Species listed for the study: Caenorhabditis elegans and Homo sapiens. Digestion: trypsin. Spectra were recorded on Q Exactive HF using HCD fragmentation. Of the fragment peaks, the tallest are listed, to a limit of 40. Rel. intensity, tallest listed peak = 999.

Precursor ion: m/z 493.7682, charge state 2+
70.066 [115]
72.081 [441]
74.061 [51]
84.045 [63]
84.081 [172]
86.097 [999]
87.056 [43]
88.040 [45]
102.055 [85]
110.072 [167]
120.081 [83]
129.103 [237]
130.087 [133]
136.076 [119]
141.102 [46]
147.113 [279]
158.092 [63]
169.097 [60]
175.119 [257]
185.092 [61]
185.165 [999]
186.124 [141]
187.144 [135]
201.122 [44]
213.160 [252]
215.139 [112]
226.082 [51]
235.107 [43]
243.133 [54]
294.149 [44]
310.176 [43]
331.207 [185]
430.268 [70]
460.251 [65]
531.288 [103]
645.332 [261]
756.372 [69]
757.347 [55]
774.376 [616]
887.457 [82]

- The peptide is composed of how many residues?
  9 residues in total.

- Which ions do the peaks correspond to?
  175.12 is y1 +R, 331.21 is y3 +GV, 460.25 is y4 +E, 531.29 is y5 +A, 645.33 is y6 +N, 774.38 is y7 +E, 887.46 is y8 +I, 213.16 is b2 +VI, 158.09 is y1-NH3, 757.35 is y7-NH3, 185.17 is a2, 215.14 is IE-CO internal, 243.13 is IE internal, 72.08 is imm(V), 84.05 is imm(E-H2O), 86.10 is imm(L/I), 87.06 is imm(N), 102.06 is imm(E)

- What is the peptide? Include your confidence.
  VIENAEGVR
Confidence: 99%

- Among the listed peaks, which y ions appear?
  y1, y3, y4, y5, y6, y7 and y8.

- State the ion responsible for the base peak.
  At m/z 86.097: imm(L/I), corresponding to the immonium ion of leucine or isoleucine.

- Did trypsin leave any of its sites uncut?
  Zero.

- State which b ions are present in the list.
  b2.